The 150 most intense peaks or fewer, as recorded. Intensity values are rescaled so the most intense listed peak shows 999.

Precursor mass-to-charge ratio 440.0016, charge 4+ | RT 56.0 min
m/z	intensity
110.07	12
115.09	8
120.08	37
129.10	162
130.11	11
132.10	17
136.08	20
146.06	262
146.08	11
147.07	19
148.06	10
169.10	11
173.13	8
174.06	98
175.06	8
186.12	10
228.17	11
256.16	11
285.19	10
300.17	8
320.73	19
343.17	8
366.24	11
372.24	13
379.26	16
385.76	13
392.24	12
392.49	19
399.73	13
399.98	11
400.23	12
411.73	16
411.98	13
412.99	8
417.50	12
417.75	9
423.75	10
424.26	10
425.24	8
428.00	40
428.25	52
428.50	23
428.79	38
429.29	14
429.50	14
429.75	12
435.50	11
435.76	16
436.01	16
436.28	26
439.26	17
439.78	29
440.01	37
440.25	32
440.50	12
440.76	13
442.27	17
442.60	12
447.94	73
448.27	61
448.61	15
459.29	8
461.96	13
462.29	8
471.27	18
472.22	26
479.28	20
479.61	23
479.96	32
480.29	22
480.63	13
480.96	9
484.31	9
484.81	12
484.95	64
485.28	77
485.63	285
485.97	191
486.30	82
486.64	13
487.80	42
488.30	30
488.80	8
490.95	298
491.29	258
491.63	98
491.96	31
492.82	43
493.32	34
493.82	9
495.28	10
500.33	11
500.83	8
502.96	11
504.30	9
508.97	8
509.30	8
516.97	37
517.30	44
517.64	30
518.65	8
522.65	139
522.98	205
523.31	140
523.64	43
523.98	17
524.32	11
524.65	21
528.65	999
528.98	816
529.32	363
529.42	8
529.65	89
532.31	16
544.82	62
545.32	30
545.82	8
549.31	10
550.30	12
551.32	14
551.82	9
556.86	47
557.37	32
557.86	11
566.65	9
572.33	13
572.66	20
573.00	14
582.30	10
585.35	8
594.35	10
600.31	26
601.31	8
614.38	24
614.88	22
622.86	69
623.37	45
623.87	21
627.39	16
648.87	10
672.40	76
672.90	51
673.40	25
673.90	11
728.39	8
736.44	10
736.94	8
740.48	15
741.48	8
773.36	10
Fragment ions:
132.10 y1
146.06 a1
147.07 a1 M+1
174.06 b1
175.06 b1 M+1
343.17 ARD internal
379.26 y6(2+)
400.23 RDK internal
428.79 y7(2+)
429.29 y7(2+) M+1
435.50 precursor-H2O(4+)
435.76 precursor-H2O(4+) M+1
436.01 precursor-H2O(4+) M+2
461.96 y11(3+)
462.29 y11(3+) M+1
472.22 EARD internal
484.31 y8-NH3(2+)
485.63 y12(3+)
485.97 y12(3+) M+1
486.30 y12(3+) M+2
492.82 y8(2+)
493.32 y8(2+) M+1
493.82 y8(2+) M+2
528.65 y13(3+)
528.98 y13(3+) M+1
529.32 y13(3+) M+2
529.65 y13(3+) M+3
556.86 y9(2+)
614.38 y10(2+)
614.88 y10(2+) M+1
627.39 y5-NH3
740.48 y6-NH3
773.36 b6
Potential peptides:
  (ac)-MEARDKQVLRSLRL: 99%
Modifications: acetylation on the N-terminus
Elemental formula: C74H133N25O22S
Monoisotopic mass: 1755.9778 Da
Mass error: -0.3 ppm
Explained intensity: 51%
Bond coverage: 9 of 13
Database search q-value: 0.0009
Protein's organism: Homo sapiens

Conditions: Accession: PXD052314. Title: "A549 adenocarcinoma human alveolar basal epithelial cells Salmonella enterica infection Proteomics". Species listed for the study: Escherichia coli and Homo sapiens. Recorded for this sample: strain: A549; material: cells. These are peptides measured without any protease digest. Spectra were recorded on Orbitrap Exploris 480 using HCD fragmentation.